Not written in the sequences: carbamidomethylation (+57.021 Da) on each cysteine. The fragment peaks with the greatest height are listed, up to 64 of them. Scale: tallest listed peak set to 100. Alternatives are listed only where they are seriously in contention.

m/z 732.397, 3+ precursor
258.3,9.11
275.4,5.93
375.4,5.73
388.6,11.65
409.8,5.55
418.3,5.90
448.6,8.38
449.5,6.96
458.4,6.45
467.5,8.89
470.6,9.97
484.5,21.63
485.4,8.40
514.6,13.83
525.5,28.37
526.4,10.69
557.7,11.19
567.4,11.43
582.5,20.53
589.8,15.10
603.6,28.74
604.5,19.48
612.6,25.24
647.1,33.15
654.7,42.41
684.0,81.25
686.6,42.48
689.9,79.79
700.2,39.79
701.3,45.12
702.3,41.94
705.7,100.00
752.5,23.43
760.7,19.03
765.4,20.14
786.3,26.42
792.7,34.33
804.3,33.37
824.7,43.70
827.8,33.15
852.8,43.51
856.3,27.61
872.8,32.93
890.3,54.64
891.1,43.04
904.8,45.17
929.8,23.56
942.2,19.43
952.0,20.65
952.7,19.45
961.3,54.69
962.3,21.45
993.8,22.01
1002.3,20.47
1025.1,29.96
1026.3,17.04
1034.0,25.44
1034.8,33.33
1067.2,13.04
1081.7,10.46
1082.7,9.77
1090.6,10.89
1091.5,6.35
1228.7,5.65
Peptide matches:
#1 KGQGLKHFAM(+15.99)QELSVHLQK (prob. 0.99)
PTMs: oxidation on M10; Molecular formula: C97H159N29O27S; Theoretical neutral mass: 2194.1681 Da; Matched intensity: 32%; Cleavages seen: 11 of 18; Source protein: Marker of proliferation Ki-67 (MKI67, A0A8V0XI12); Order taken from the database: G2-L5, F8-A9, Q11-E12, L13-S14, Q18-K19
Fragment matches: y2 = 275.4, b7++ = 375.4, b9++ = 484.5, y4 = 525.5, y4 iso1 = 526.4, b10++ or b15+++ = 557.7, b12++ = 686.6, y18+++ = 689.9, b14++ = 786.3, y13++ = 792.7, y7 = 824.7, y14++ = 856.3, b16++ = 904.8, b17-H2O++ = 952.0, b17++ = 961.3, b18++ or y18-H2O++ = 1025.1, y18++ = 1034.0, y9 = 1081.7, y10 = 1228.7

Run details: Material from Gallus gallus was analysed. Digest: trypsin. Spectrometer: LTQ Orbitrap Velos. Expect fragment mass errors of up to 0.5 m/z.